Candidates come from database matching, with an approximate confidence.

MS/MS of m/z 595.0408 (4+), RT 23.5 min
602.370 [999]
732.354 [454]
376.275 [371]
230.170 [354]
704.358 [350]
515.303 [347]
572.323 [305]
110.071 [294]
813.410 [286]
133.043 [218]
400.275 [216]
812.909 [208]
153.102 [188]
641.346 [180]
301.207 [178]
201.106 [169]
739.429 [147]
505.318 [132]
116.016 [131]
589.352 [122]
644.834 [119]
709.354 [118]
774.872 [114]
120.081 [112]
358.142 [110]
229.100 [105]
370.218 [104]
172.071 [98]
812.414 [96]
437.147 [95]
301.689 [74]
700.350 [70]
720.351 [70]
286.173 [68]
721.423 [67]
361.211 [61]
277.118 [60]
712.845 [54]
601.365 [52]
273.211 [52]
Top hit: [TMT6plex]-AVDGC[Carbamidomethyl]PMEFEC[Carbamidomethyl]IHPEK[TMT6plex]
Confidence: near certain
PTMs: a TMT 6/10/11-plex tag on the N-terminus, carbamidomethylation on C5, carbamidomethylation on C11 and a TMT 6/10/11-plex tag on K16; Molecular formula: C97[13C]8H163N23[15N]2O31S3; Precursor mass error: +1.0 ppm; Matched intensity: 79%; Organism: Gallus gallus; Order taken from the database: F9-I12
Peak annotations: 602.370 = y3 | 732.354 = b5 | 376.275 = y1 | 230.170 = tag ion | 704.358 = a5 | 515.303 = b3 | 572.323 = b4 | 110.071 = immonium H | 133.043 = immonium C(cam) | 400.275 = b2 | 301.207 = b1 | 201.106 = internal PM-CO | 739.429 = y4 | 505.318 = y2 | 644.834 = y8(2+) | 709.354 = y9(2+) | 774.872 = y10(2+) | 120.081 = immonium F | 358.142 = internal PME | 229.100 = internal PM | 370.218 = y4(2+) | 437.147 = internal FEC[Carbamidomethyl] | 301.689 = y3(2+) | 700.350 = y9-H2O(2+) | 721.423 = y4-H2O | 361.211 = y4-H2O(2+) | 277.118 = internal EF | 273.211 = a1

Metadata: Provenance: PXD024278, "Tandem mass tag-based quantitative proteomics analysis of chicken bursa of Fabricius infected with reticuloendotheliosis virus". The analysed material came from Gallus gallus. Sample conditions: strain: specific-pathogen-free chicken; material: bursa of Fabricius; fraction: 5. The protease used was trypsin. Precursors were fragmented using HCD; instrument: Q Exactive Plus.